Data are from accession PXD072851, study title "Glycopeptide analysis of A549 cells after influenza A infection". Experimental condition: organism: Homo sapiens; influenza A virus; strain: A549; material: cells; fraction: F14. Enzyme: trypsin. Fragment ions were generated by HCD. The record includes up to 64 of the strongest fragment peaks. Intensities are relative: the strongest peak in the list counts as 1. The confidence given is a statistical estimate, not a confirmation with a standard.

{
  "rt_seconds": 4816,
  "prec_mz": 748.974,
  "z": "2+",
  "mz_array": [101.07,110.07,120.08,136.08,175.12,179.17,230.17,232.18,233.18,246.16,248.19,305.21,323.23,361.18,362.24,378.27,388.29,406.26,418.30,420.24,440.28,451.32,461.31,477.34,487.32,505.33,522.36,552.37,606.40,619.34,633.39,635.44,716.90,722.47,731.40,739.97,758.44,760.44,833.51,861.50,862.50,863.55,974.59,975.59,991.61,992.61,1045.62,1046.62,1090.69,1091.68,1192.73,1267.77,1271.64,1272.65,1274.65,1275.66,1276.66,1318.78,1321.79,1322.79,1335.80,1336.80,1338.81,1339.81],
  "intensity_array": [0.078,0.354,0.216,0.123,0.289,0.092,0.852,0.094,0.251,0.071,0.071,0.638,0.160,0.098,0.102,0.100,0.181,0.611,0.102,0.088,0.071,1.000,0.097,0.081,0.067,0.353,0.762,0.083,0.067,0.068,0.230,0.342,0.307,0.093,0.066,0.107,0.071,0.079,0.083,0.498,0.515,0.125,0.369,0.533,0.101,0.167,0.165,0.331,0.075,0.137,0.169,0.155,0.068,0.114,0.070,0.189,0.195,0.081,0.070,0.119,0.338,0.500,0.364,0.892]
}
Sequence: (tmtpro)-TVPM(ox)LLAK(tmtpro) (80%) / (tmtpro)-TVQDLLAK(tmtpro) selected as M+1 (15%)
Interpreted peaks (top candidate):
- y1+, 451.32
- y2+, 522.36
- y3+, 635.44
- y6+, 992.61
- y7+, 1091.68
- b1+, 406.26
- b2+, 505.33
- b5+, 862.50
- b6+, 975.59
- b7+, 1046.62
- b2-H2O+, 487.32
- a1+, 378.27
- a2+, 477.34
- p-H2O++, 739.97
- intact tag, 305.21